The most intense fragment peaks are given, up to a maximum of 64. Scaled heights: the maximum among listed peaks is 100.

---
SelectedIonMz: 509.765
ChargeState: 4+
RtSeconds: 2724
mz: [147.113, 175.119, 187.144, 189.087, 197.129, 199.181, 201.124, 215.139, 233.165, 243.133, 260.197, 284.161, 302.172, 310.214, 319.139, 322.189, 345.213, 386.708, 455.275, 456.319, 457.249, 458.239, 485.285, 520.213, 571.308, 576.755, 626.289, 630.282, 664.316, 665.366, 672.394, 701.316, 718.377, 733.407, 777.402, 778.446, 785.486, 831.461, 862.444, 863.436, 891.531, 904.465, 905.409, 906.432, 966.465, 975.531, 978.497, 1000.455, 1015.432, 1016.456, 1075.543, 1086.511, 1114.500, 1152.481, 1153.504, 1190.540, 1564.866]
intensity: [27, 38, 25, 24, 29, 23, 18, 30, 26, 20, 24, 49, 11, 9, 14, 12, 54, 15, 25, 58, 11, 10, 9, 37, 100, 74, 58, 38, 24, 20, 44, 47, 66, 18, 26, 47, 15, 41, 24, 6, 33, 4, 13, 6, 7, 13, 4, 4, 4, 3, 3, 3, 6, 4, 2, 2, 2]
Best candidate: HNENDSGRELVITDPVIK
Certainty: 90%
Other candidates: none in contention
Modifications: none; Elemental formula: C86H142N26O31; Bond coverage: 7 of 17; Source protein: Arginine-glutamic acid dipeptide repeats protein (Rere, Q80TZ9); Taxon: Mus musculus; Neutral mass: 2035.031 Da; Residues the ladder does not order: H1-E9, T13-D14, P15-V16
Peak labels: y_1 (147.11); y_2 (260.20); y_4 (456.32); y_6 (672.39); b_9^2+ (520.21); b_10^2+ (576.76); b_11^2+ (626.29); internal PVI (310.21)

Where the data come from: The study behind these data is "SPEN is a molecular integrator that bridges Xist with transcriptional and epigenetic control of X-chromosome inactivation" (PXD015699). The sample material stems from Mus musculus. Proteins were subjected to digestion with trypsin. Instrument and fragmentation method: Q Exactive HF-X, HCD.